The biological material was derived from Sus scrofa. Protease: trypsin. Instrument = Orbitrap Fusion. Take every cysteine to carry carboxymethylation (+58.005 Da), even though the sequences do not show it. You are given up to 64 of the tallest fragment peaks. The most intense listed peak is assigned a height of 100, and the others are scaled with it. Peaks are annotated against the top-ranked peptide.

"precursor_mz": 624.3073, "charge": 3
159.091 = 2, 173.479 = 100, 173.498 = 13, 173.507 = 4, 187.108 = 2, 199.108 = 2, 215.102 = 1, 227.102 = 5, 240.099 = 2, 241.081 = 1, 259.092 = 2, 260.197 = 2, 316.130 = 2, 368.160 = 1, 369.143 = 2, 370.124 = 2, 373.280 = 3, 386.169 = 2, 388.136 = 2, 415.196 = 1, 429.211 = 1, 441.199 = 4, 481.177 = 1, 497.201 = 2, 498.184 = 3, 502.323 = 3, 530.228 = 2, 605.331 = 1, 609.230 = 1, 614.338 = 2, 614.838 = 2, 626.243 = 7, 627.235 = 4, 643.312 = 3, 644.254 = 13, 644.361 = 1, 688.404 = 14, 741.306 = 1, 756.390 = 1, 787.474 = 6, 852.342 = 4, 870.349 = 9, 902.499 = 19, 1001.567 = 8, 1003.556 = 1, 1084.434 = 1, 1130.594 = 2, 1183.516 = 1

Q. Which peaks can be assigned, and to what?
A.
mz,ion
159.09,Imm-W
187.11,VD-CO internal
199.11,EP-CO internal
215.10,VD internal
227.10,EP internal
240.10,b2-NH3
241.08,EE-H2O internal
259.09,EE internal
260.20,y2
316.13,WE internal
368.16,b3-H2O
369.14,b3-NH3
370.12,EEE-H2O internal
373.28,y3
386.17,b3
388.14,EEE internal
415.20,VWE internal
429.21,WEL internal
441.20,PEVD internal
497.20,b4-H2O
498.18,b4-NH3
502.32,y4
530.23,DVWE internal
605.33,y10-H2O 2+
614.34,y10 2+
614.84,y10 2+ isotope
626.24,b5-H2O
644.25,b5
688.40,y5
741.31,b6
787.47,y6
852.34,b7-H2O
870.35,b7
902.50,y7
1001.57,y8
1084.43,b9
1183.52,b10

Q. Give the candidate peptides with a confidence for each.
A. {"QQEEEPEVDVWELLK": "99%"}

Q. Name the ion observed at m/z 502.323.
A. m/z 502.323 is due to y4, that is, the last 4 residues (ELLK), charge 1+.